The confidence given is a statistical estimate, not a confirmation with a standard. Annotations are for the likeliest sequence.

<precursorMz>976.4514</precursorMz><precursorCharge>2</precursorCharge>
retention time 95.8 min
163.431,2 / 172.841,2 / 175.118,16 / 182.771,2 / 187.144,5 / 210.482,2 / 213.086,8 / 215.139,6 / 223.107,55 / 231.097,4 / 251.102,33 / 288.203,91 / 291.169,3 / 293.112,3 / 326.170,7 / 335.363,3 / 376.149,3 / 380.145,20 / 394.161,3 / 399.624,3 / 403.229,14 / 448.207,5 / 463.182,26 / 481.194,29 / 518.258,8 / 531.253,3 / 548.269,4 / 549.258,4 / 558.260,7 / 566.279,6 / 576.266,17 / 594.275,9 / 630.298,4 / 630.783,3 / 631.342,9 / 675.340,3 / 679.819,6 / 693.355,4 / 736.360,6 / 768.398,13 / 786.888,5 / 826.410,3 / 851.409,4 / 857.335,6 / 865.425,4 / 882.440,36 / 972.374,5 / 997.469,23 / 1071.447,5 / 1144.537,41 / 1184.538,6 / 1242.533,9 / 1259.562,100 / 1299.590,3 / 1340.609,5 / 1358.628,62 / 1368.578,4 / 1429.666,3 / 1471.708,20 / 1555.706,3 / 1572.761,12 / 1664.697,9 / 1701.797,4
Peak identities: y1+ +R (175.118), y2+ +I (288.203), y3+ +D (403.229), y4+ +D (518.258), y5+ +L (631.342), y6+ +H (768.398), y7+ +N (882.440), y8+ +D (997.469), y9+ +F (1144.537), y10+ +D (1259.562), y11+ +V (1358.628), y11++ (679.819), y12+ +L (1471.708), y12++ (736.360), y13+ +T (1572.761), y13++ (786.888), y14+ +E (1701.797), y14++ (851.409), b2+ +SY (251.102), b3+ +E (380.145), b4+ +T (481.194), b5+ +L (594.275), b14+ (1664.697), y7-NH3+ (865.425), y10-NH3+ (1242.533), y11-H2O+ (1340.609), b4-H2O+ (463.182), b5-H2O+ (576.266), b6-H2O+ (675.340), a2+ (223.107), a5+ (566.279), internal TL-CO (187.144), internal ET-H2O (213.086), internal TL (215.139), internal ET (231.097), internal YE (293.112), internal YET-H2O (376.149), internal YET (394.161)
Peptide: SYETLVDFDNHLDDIR 0.99
Chemical formula: C85H126N22O31; Calculated mass: 1950.8959 Da; Mass error: -3.9 ppm; Matched intensity: 88%; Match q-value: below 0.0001; From protein: ER membrane protein complex subunit 8 (EMC8, O43402); Position in protein: 179-194; Taxon: Homo sapiens; Measured neutral mass: 1950.888 Da; Stretches of unproven order: S1-Y2

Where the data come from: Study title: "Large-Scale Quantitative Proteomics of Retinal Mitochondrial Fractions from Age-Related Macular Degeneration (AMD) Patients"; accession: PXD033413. The biological material was derived from Homo sapiens. Experimental condition: material: retinal pigment epithelium, organelle-enriched fraction; clinical group: early AMD (Minnesota Grading System stage 2). Cleaved with trypsin. For these measurements the instrument was Orbitrap Fusion Lumos.